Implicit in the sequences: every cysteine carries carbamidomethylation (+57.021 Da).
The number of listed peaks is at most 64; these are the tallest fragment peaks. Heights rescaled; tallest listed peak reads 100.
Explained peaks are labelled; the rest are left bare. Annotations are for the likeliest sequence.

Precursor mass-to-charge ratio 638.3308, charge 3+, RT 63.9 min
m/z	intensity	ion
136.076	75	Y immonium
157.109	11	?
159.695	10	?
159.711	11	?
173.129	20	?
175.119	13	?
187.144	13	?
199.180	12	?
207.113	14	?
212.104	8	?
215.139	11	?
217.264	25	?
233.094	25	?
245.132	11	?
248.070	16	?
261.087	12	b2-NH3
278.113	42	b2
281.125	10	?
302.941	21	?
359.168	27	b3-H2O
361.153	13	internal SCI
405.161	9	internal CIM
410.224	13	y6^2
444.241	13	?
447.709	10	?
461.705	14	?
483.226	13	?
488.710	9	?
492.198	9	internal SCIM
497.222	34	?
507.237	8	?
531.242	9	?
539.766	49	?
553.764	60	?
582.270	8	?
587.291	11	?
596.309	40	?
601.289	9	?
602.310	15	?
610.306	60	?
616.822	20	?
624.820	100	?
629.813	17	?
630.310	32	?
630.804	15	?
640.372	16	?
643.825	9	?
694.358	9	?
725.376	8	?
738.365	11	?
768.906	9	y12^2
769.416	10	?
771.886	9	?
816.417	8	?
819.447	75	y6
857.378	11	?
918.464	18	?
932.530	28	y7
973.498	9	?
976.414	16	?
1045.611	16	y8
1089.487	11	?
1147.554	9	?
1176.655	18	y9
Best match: YNVSCIMILPQYQRK
Estimated confidence: confident
Other candidates: -
Mods: only the fixed ones | Calculated monoisotopic mass: 1911.9699 Da | Matched intensity: 27% | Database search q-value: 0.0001 | Organism: Homo sapiens | Neutral mass: 1911.971 Da

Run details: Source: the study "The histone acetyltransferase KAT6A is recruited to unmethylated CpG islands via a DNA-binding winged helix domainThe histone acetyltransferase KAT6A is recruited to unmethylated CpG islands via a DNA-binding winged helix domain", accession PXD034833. The material is from Homo sapiens. Sample details: strain: HEK293; material: cells; extract: FLAG immunoprecipitation. The digest was prepared with trypsin. These are HCD spectra acquired on Q Exactive HF.